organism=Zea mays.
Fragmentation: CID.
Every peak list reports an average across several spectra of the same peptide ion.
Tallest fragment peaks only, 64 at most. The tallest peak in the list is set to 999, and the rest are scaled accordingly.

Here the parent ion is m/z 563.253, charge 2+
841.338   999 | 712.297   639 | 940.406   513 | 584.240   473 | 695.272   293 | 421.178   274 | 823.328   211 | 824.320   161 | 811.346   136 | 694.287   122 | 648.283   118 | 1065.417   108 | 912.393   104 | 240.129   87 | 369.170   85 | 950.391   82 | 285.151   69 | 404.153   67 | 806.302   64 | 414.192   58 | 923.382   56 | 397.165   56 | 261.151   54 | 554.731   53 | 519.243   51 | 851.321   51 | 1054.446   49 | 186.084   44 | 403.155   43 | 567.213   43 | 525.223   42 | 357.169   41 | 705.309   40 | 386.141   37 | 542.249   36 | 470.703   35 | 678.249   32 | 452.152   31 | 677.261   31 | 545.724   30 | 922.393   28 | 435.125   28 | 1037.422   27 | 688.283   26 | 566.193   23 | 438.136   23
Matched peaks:
- 186.084: b(2)
- 261.151: y(2)
- 285.151: b(3)
- 357.169: int(VEQ)
- 397.165: b(4)-NH3
- 404.153: y(3)-NH3
- 414.192: b(4)
- 421.178: y(3)
- 438.136: int(YC(cam)N)
- 452.152: int(QYC(cam))
- 470.703: y(7)++
- 525.223: b(5)-NH3
- 542.249: b(5)
- 554.731: parent-NH3++
- 566.193: int(QYC(cam)N)
- 567.213: y(4)-NH3
- 584.240: y(4)
- 688.283: b(6)-NH3
- 695.272: y(5)-NH3
- 705.309: b(6)
- 712.297: y(5)
- 823.328: y(6)-H2O
- 824.320: y(6)-NH3
- 841.338: y(6)
- 922.393: y(7)-H2O
- 923.382: y(7)-NH3
- 940.406: y(7)
- 1037.422: y(8)-NH3
- 1054.446: y(8)
Top candidate: ANVEQYC(cam)NK, probability 99%
Mods: carbamidomethylation on C7
Chemical formula: C46H72N14O17S
Matched intensity: 79%
Backbone bonds with an ion: 7 of 8
Protein match: Probable cinnamyl alcohol dehydrogenase (CAD, O24562)
Residues: 108-116
Organism: Zea mays
Residues the ladder does not order: N8-K9